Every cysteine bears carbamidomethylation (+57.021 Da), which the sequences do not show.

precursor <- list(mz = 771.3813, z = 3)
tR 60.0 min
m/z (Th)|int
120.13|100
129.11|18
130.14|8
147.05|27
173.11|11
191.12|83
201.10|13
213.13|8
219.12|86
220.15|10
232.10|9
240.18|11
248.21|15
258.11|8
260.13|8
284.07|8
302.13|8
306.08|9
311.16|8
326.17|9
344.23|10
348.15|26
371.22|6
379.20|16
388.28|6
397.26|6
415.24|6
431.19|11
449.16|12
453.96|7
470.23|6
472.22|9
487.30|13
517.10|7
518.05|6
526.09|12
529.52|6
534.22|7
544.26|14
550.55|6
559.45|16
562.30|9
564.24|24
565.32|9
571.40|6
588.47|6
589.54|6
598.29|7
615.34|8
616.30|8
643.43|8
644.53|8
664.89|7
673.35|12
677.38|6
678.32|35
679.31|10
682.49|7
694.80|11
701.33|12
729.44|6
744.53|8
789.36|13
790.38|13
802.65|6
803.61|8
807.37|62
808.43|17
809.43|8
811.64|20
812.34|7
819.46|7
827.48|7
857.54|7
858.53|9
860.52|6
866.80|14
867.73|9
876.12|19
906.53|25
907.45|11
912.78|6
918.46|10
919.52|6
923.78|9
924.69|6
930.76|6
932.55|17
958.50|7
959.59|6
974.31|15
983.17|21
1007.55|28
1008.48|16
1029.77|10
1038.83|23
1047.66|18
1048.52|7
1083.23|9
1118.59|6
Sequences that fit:
1) FAETLEKVCVQTVENGQMTK	99%
Mods: only the fixed ones
Monoisotopic mass: 2311.1188 Da
Share of listed intensity explained: 62%
Measured neutral mass: 2311.122 Da
What each peak is: 147.05 y1, 248.21 y2, 379.20 y3, 564.24 y5, 678.32 y6, 807.37 y7, 906.53 y8, 1007.55 y9, 811.64 y14^2+, 876.12 y15^2+, 932.55 y16^2+, 983.17 y17^2+, 1047.66 y18^2+, 1083.23 y19^2+, 219.12 b2, 348.15 b3, 449.16 b4, 562.30 b5, 819.46 b7, 918.46 b8, 589.54 b10^2+, 129.11 y1-18, 789.36 y7-18, 559.45 y10-18^2+, 201.10 b2-18, 431.19 b4-18, 544.26 b5-18, 673.35 b6-18, 958.50 b17-18^2+, 191.12 a2, 120.13 F immonium, 565.32 y5 M+1, 679.31 y6 M+1, 808.43 y7 M+1, 907.45 y8 M+1, 919.52 b8 M+1, 1008.48 y9 M+1

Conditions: Species in the dataset: Rhizobium sp. Leaf68 and Sphingomonas sp. Leaf257. Peptides were produced with trypsin as the protease. For these measurements the instrument was Orbitrap Fusion and fragmentation was done by HCD. The fragment scans are low resolution (about ±0.5 m/z).